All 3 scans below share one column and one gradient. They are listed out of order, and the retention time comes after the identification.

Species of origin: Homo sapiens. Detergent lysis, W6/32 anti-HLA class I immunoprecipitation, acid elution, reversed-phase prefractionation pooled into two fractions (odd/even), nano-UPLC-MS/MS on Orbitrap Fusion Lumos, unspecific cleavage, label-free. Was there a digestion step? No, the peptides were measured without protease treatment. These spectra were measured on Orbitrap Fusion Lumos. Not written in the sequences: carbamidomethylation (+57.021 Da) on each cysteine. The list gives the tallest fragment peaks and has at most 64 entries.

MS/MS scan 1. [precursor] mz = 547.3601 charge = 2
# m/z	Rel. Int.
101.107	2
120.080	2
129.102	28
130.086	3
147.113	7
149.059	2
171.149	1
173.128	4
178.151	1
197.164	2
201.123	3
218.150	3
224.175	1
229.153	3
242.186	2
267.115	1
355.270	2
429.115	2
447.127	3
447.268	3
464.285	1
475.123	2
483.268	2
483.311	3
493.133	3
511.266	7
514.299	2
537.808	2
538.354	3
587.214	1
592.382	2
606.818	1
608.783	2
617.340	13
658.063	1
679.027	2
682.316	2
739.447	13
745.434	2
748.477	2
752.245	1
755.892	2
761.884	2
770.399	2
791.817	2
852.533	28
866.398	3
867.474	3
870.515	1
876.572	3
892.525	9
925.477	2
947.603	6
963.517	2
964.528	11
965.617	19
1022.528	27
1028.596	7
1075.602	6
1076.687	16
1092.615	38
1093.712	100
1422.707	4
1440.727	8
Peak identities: 101.107 -> a1; 120.080 -> imm(F); 129.102 -> y1-H2O; 130.086 -> y1-NH3; 147.113 -> y1; 201.123 -> y2-NH3; 218.150 -> y2; 224.175 -> b2-H2O; 242.186 -> b2; 355.270 -> b3; 464.285 -> y4; 483.311 -> y8^2; 538.354 -> precursor-H2O^2; 592.382 -> y5; 739.447 -> y6; 852.533 -> y7; 876.572 -> b7; 947.603 -> b8; 965.617 -> y8; 1093.712 -> precursor
Rank 1: KLLFKFVAK, probability 0.99
RT: 45.2 min

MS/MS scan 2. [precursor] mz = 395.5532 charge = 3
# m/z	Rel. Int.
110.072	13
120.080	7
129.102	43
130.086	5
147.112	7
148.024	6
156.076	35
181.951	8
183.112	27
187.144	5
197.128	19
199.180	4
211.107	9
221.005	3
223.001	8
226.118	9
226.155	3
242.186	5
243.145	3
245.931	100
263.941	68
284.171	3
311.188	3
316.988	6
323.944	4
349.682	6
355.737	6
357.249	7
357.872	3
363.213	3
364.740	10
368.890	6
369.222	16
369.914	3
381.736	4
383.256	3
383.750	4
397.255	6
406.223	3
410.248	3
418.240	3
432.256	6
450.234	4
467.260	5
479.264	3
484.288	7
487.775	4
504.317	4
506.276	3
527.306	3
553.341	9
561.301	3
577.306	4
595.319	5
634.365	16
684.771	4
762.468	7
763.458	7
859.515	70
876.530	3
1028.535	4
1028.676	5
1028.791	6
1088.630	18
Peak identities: 183.112 -> a2; 211.107 -> b2; 381.736 -> y6^2; 418.240 -> b7^2; 479.264 -> y8-NH3^2; 487.775 -> y8^2; 506.276 -> y4; 634.365 -> y5; 762.468 -> y6; 859.515 -> y7
Rank 1: (pyro)-QVDPKKRISM, probability 0.99
RT: 40.2 min

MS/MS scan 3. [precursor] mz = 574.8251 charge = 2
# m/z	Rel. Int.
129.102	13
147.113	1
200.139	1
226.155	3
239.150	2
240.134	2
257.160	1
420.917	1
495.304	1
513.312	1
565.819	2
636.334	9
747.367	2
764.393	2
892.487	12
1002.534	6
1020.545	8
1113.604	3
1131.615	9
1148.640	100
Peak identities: 129.102 -> y1-H2O; 147.113 -> y1; 200.139 -> y2-H2O; 239.150 -> b2-H2O; 240.134 -> b2-NH3; 257.160 -> b2; 495.304 -> b4-H2O; 513.312 -> b4; 565.819 -> precursor-H2O^2; 636.334 -> y6; 747.367 -> y7-NH3; 764.393 -> y7; 892.487 -> y8; 1002.534 -> b9; 1020.545 -> y9; 1148.640 -> precursor
Rank 1: KQKQPSFSAK, probability 0.99
RT: 22.5 min